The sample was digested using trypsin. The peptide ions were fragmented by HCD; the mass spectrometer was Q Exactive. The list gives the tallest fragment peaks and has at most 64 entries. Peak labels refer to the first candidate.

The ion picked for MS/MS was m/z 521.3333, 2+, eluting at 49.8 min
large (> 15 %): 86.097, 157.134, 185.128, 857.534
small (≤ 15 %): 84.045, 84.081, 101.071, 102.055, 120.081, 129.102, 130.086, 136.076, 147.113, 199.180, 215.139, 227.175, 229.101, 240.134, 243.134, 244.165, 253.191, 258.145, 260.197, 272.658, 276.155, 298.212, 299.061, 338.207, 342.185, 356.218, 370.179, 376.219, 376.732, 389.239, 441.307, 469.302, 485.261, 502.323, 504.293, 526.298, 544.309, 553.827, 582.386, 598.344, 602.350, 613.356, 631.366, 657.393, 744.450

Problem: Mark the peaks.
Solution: y_1 (147.113), y_2 (276.155), y_3 (389.239), y_4 (502.323), y_5 (631.366), y_6 (744.450), y_7 (857.534), b_2 (185.128), b_3 (298.212), y_1-H2O (129.102), y_1-NH3 (130.086), y_2-H2O (258.145), y_5-H2O (613.356), a_2 (157.134), int(IL-CO) (199.180), int(LE-CO) (215.139), int(IL) (227.175), int(LE) (243.134), int(LLE-H2O) (338.207), int(LLE) (356.218), int(ILLE) (469.302), int(ELIE) (485.261), immonium E-H2O (84.045), immonium K-NH3 (84.081), immonium L/I (86.097), immonium E (102.055)

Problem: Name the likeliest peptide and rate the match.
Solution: AILLELIEK, probability 0.99

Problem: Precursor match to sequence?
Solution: +3.7 ppm, based on a calculated m/z of 521.3314.

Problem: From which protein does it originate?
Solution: RNA polymerase sigma factor SigA (sigA, A3DDV0, Acetivibrio thermocellus), residues 9 to 17.

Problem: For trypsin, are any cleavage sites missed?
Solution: Missed sites: 0.

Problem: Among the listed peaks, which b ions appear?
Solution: b2 and b3.